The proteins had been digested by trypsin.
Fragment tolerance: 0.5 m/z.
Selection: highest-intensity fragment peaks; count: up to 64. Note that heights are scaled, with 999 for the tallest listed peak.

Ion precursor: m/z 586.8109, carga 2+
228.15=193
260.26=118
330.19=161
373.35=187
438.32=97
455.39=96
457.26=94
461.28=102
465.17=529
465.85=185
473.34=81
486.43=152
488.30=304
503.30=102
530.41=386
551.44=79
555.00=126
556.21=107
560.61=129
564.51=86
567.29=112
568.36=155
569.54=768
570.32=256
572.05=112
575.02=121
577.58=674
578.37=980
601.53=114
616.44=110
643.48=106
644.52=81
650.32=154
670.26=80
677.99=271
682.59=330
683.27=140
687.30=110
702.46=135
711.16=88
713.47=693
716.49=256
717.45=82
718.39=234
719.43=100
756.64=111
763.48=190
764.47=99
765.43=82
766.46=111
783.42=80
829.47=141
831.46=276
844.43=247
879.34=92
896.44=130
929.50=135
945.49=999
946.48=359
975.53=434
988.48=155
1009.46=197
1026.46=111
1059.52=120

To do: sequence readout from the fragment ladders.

For precursor m/z 586.8109 and charge 2+: neutral mass 1171.607 Da.

Series: y; read from: C-terminus; start: water plus a proton (19.018):
y2 260.26: +241.24 = possibly K/Q + L/I
y3 373.35: +113.09 = L/I
y4 486.43: +113.08 = L/I
y5 601.53: +115.10 = D
y6 716.49: +114.96 = D
y7 831.46: +114.97 = D
y8 945.49: +114.03 = N
y9 1059.52: +114.03 = N
Last y ion to whole peptide (MH+): 113.09 = L/I

b-ion series, N-terminus onward, starting at 1.007 (a proton):
b2 228.15: +227.14 = possibly A + R, or K/Q + V, or L/I + N
b4 457.26: +229.11 = possibly D + N, or K/Q + T
b6 687.30: +230.04 = possibly D + D, or E + T, or M + V
b? 1026.46: +339.16 = a gap of unknown composition
Last b -> MH+ - H2O (whole peptide): 128.14 = K/Q

Between the cleavages of b 1026.46 and y 260.26, by the precursor mass: 113.10 = L/I

It matches LNNDDDILIK, which is 1171.608 Da by calculation. These steps cannot tell L from I or K from Q.

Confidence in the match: confident
Ions assigned:
mz,ion
228.15,b2
260.26,y2
373.35,y3
457.26,b4
473.34,y8^2+
486.43,y4
530.41,y9^2+
577.58,precursor-H2O^2+
601.53,y5
670.26,b6-NH3
687.30,b6
716.49,y6
717.45,y6 13C
831.46,y7
896.44,b8-NH3
945.49,y8
946.48,y8 13C
1009.46,b9-NH3
1026.46,b9
1059.52,y9